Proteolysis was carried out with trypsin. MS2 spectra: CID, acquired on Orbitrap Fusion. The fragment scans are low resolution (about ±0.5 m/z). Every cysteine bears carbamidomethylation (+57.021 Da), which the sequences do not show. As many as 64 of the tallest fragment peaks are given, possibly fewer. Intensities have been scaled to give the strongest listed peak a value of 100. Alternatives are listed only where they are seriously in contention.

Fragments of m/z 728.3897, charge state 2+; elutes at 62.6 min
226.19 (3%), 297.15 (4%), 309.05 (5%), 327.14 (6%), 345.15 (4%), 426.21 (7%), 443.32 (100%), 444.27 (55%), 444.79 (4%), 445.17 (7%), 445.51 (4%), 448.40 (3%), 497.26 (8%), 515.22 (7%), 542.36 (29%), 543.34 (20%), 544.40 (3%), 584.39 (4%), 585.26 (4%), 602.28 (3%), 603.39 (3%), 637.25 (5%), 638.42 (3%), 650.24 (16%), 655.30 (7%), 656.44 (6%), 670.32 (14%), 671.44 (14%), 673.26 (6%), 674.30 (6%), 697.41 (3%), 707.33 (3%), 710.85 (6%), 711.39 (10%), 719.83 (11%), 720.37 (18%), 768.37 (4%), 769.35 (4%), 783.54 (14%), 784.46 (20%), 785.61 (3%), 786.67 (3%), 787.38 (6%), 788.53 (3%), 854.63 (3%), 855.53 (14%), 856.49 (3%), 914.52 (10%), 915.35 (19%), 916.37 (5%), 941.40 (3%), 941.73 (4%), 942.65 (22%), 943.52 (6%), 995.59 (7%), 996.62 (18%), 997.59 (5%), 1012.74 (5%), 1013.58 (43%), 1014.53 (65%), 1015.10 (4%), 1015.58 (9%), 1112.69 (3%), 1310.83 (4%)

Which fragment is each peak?
443.32 (y4), 1013.58 (b10), 542.36 (y5), 996.62 (b10-NH3), 720.37 (precursor-NH3(2+)), 783.54 (y7), 670.32 (y6), 914.52 (b9), 497.26 (b5-H2O), 655.30 (b7-H2O), 515.22 (b5), 327.14 (b3-H2O), 673.26 (b7), 1012.74 (y10), 997.59 (b10-NH3+i), 585.26 (b6-NH3), 768.37 (b8-H2O), 584.39 (b6-H2O), 345.15 (b3), 941.73 (y9), 602.28 (b6), 854.63 (y8)

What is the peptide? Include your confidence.
  ESQVASALQVPQAK	0.99